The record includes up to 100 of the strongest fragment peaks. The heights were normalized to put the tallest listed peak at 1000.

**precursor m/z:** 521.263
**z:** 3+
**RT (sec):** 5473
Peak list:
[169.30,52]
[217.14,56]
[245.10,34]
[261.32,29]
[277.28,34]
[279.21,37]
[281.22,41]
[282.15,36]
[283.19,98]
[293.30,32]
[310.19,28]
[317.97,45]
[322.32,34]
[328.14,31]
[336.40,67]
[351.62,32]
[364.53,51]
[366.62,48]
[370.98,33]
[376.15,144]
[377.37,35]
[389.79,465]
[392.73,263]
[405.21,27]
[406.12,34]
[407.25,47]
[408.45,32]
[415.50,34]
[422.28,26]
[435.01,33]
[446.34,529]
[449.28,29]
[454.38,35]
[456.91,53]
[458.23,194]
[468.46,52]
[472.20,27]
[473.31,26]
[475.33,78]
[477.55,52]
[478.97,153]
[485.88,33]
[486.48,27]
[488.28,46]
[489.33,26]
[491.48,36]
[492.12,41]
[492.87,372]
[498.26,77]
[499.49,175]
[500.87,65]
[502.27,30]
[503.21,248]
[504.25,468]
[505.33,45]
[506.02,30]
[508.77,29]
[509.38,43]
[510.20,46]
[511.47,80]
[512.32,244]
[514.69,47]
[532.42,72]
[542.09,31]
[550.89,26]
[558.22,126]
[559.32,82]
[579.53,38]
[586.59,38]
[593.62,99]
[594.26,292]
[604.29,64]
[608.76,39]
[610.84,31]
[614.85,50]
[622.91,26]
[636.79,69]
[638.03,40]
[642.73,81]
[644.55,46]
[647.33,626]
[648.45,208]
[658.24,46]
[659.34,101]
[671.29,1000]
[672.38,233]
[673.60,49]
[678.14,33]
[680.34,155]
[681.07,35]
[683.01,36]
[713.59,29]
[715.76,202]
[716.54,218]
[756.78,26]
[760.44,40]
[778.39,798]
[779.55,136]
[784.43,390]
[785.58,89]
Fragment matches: y2 279.21; y3 376.15; y6²⁺ 389.79; b7²⁺ 392.73; y7²⁺ 446.34; b8²⁺ 458.23; y8²⁺ 503.21; b5 558.22; b10²⁺ 594.26; b11²⁺ 642.73; y5 647.33; y5+i 648.45; b6 671.29; b6+i 672.38; y11²⁺ 680.34; b12²⁺ or y12²⁺ 715.76; y6 778.39; y6+i 779.55; b7 784.43; b7+i 785.58
Peptide call: MAPEEIIMDRPFL (prob. 99%)
Modified residues: none; Chemical formula: C70H112N16O20S2; Calculated monoisotopic mass: 1560.7680 Da; Cleavages seen: 7 of 12; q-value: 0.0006; Protein: Plasminogen activator inhibitor 1 (SERPINE1, P05121); Neutral mass: 1560.767 Da; Specificity: one end was not made by the enzyme; Order not shown by the fragments: M1-A2, P3-E5, D9-R10, F12-L13

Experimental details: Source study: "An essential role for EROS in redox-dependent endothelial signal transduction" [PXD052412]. Sample source (organism): Homo sapiens. Sample conditions: strain: HUVEC; material: cells. Digest: trypsin. Acquired on LTQ Orbitrap Elite with CID. Fragments were measured at unit resolution, so match them within 0.5 m/z.